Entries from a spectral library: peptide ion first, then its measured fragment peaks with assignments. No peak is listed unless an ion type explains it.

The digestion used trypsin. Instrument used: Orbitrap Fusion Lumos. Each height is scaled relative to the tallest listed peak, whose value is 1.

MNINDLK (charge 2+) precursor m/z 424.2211
104.0527 = 1.000 <imm. M>
129.1019 = 0.299 <y1-H2O>
130.0863 = 0.170 <y1-NH3>
147.1126 = 0.365 <y1>
200.1387 = 0.185 <int(NI-CO)>
218.0944 = 0.048 <a2>
228.1344 = 0.193 <int(NI)>
229.0639 = 0.160 <b2-NH3>
230.0766 = 0.104 <int(ND)>
242.1869 = 0.065 <y2-H2O>
246.0902 = 0.312 <b2>
260.1960 = 0.573 <y2>
343.1607 = 0.408 <int(IND)>
375.2220 = 0.171 <y3>
457.2025 = 0.178 <int(NIND)>
472.2402 = 0.110 <y4-NH3>
489.2662 = 0.470 <y4>
602.3500 = 0.352 <y5>
699.3663 = 0.306 <y6-NH3>
716.3909 = 0.495 <y6>
How sure: 99%

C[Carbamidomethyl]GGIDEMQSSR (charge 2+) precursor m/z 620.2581
133.0428 = 0.144 <a1>
175.1185 = 0.058 <y1>
190.0643 = 0.072 <a2>
218.0588 = 0.254 <b2>
245.0760 = 0.022 <int(DE)>
262.1509 = 0.051 <y2>
275.0803 = 0.696 <b3>
349.1825 = 0.126 <y3>
360.1686 = 0.202 <a4>
388.1635 = 0.052 <b4>
459.2281 = 0.025 <y4-H2O>
460.2146 = 0.036 <y4-NH3>
477.2402 = 0.143 <y4>
485.1831 = 0.021 <b5-H2O>
503.1923 = 0.031 <b5>
608.2814 = 0.308 <y5>
719.3073 = 0.071 <y6-H2O>
737.3229 = 0.343 <y6>
834.3425 = 0.038 <y7-H2O>
852.3492 = 1.000 <y7>
965.4361 = 0.186 <y8>
1022.4543 = 0.369 <y9>
1079.4794 = 0.259 <y10>
How sure: 99%

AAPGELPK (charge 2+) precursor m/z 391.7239
115.0865 = 0.511 <a2>
129.1021 = 0.342 <y1-H2O>
130.0861 = 0.176 <y1-NH3>
143.0813 = 0.260 <b2>
147.1125 = 0.397 <y1>
155.0817 = 0.134 <int(PG)>
226.1543 = 0.141 <y2-H2O>
227.1382 = 0.045 <y2-NH3>
244.1651 = 0.839 <y2>
284.1234 = 0.643 <int(PGE)>
300.1541 = 0.102 <int(GEL)>
320.6859 = 1.000 <y6++>
357.2472 = 0.156 <y3>
397.2073 = 0.642 <int(PGEL)>
486.2924 = 0.062 <y4>
494.2602 = 0.052 <int(PGELP)>
543.3128 = 0.724 <y5>
640.3662 = 0.470 <y6>
How sure: 99%